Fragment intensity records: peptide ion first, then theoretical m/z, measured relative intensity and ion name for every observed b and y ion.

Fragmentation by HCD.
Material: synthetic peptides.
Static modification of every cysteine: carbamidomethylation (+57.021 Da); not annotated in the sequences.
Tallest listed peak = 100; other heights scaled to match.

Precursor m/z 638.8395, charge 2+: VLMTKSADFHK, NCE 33
(213.160;100.00) [b2]
(704.336;70.36) [y6]
(532.763;67.63) [y9++]
(1064.519;64.75) [y9]
(933.479;60.55) [y8]
(431.240;46.70) [y3]
(589.305;45.07) [y10++]
(832.431;38.53) [y7]
(147.113;30.15) [y1]
(284.172;25.24) [y2]
(846.439;20.85) [b8]
(467.243;19.51) [y8++]
(617.304;14.20) [y5]
(344.200;12.51) [b3]
(993.507;12.09) [b9]
(445.248;9.34) [b4]
(1130.566;9.24) [b10]
(546.267;9.09) [y4]
(416.719;8.81) [y7++]
(565.787;8.33) [b10++]
(660.375;5.06) [b6]
(1177.603;3.11) [y10]
(573.343;2.35) [b5]
(731.412;1.57) [b7]

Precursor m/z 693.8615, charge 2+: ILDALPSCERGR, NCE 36
(523.264;100.00) [y9++]
(861.400;59.77) [y7]
(431.203;52.59) [y7++]
(342.202;46.04) [b3]
(175.119;39.50) [y1]
(413.239;17.43) [b4]
(227.175;15.41) [b2]

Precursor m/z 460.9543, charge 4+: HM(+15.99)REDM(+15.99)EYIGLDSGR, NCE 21
(647.763;100.00) [b10++]
(434.199;75.49) [y4]
(562.710;73.29) [b8++]
(604.305;39.89) [y6]
(481.179;27.42) [b7++]
(319.172;21.91) [y3]
(619.252;16.43) [b9++]
(547.283;11.02) [y5]
(274.145;4.65) [y5++]
(704.305;3.90) [b11++]
(217.603;3.34) [y4++]
(302.656;3.23) [y6++]
(232.140;3.07) [y2]
(359.198;2.72) [y7++]
(761.819;1.62) [b12++]
(175.119;1.31) [y1]
(432.178;1.12) [b10+++]
(717.389;1.10) [y7]
(375.476;1.09) [b8+++]